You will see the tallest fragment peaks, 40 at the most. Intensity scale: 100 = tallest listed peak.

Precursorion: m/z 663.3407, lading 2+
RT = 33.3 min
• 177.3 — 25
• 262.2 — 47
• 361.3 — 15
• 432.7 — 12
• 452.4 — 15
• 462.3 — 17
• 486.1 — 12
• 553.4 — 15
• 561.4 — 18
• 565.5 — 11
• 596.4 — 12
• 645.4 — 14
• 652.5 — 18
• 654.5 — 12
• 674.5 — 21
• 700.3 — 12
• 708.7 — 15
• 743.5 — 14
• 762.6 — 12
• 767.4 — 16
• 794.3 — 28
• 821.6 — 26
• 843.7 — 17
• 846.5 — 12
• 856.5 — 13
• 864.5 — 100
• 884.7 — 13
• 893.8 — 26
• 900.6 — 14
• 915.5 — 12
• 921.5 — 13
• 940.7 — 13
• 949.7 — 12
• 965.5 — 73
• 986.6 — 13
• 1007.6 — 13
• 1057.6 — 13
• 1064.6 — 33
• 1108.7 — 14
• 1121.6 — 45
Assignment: [+57.0215]-FGVTPDVTTFGK
Reliability: 85%
Lower-ranked matches: none of these (15%)
Chemical formula: C61H92N14O19; Calculated mass: 1324.6663 Da; Precursor mass error: +0.4 ppm; Share of listed intensity explained: 59%; Bond coverage: 8 of 11; Order not fixed by the main ion series: T9-K12
Annotated peaks:
177.3	a1
262.2	b2
361.3	b3
452.4	y4
462.3	b4
553.4	y5
561.4	y11^2
652.5	y6
654.5	p-H2O^2
674.5	b6
767.4	y7
846.5	y8-H2O or a8
856.5	b8-H2O
864.5	y8
965.5	y9
1064.6	y10
1121.6	y11

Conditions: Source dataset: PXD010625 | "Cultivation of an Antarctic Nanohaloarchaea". Sample details: run type: fraction series; organism: Candidatus Nanohaloarchaeum antarcticus with Halorubrum lacusprofundi (enrichment co-culture); material: cells (whole cell protein extract); extract: SDS-PAGE gel slice, in-gel trypsin digest; fraction: gel slice below 52 kDa. Proteins were subjected to digestion with trypsin. MS used: Orbitrap Fusion Lumos. The fragment scans are low resolution (about ±0.5 m/z).